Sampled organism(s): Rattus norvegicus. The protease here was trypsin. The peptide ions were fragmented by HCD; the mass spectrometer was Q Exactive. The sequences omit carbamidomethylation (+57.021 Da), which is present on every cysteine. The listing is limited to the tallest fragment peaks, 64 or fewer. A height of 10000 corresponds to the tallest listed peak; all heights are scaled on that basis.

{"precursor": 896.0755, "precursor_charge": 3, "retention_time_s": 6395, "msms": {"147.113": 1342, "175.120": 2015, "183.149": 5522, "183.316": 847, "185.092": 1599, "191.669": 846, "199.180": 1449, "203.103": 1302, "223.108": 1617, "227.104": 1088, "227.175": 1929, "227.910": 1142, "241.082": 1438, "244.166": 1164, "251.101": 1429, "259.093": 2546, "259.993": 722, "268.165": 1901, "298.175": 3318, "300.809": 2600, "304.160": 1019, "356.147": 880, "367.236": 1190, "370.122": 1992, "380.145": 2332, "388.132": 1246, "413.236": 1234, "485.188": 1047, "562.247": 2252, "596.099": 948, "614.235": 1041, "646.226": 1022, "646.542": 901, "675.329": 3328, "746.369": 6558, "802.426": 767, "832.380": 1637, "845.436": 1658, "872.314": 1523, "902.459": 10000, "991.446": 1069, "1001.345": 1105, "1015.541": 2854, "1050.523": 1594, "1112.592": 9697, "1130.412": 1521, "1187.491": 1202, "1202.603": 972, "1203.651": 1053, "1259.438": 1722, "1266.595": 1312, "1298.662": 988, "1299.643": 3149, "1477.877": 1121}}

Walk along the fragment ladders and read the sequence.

The precursor, m/z 896.0755 with charge state 3+, has neutral mass 2685.205 Da.

In the y series, reading runs from the C-terminus and begins at water plus a proton (19.018):
y1 175.120: +156.102 = R
y2 304.160: +129.040 = E
y4 562.247: +258.087 = a gap consistent with E + E
y5 675.329: +113.082 = L/I
y6 746.369: +71.040 = A
y7 845.436: +99.067 = V
y8 902.459: +57.023 = G
y9 1015.541: +113.082 = L/I
y10 1112.592: +97.051 = P
The whole peptide (MH+) lies 1573.62 above the last y ion, matching a gap that this step does not resolve

b ions in order from the N-terminus, measured from a proton (1.007):
b2 203.103: +202.096 = a gap, perhaps A + M, or T + T
b4 413.236: +210.133 = a gap, perhaps L/I + P
b? 1187.491: +774.255 = a gap that this step does not resolve

Joining the ladders at b 1187.491 and y 1112.592: 387.14 = a gap that this step does not resolve

Reading, N- to C-terminus: [202.096][210.133][774.255][387.14]PLGVAL[258.087]ER (unresolved stretches are given as masses). L is written for L/I.

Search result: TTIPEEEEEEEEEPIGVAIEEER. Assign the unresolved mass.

- TT: calculated 202.095, observed 202.096
- IP: calculated 210.137, observed 210.133
- EEEEEE: calculated 774.256, observed 774.255
- EEE: calculated 387.128, observed 387.14
- EE: calculated 258.085, observed 258.087
The whole peptide comes to 2685.203 Da, against 2685.205 measured.

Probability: 99%
Ions assigned: 175.120 -> y1+ +R | 304.160 -> y2+ +E | 562.247 -> y4+ +EE | 675.329 -> y5+ +I | 746.369 -> y6+ +A | 845.436 -> y7+ +V | 902.459 -> y8+ +G | 1015.541 -> y9+ +I | 1112.592 -> y10+ +P | 203.103 -> b2+ +TT | 413.236 -> b4+ +IP | 1187.491 -> b10+ | 185.092 -> b2-H2O+ | 298.175 -> b3-H2O+ | 227.104 -> int PE | 241.082 -> int EE-H2O | 259.093 -> int EE | 268.165 -> int PIG | 356.147 -> int PEE | 367.236 -> int PIGV | 370.122 -> int EEE-H2O | 388.132 -> int EEE | 485.188 -> int PEEE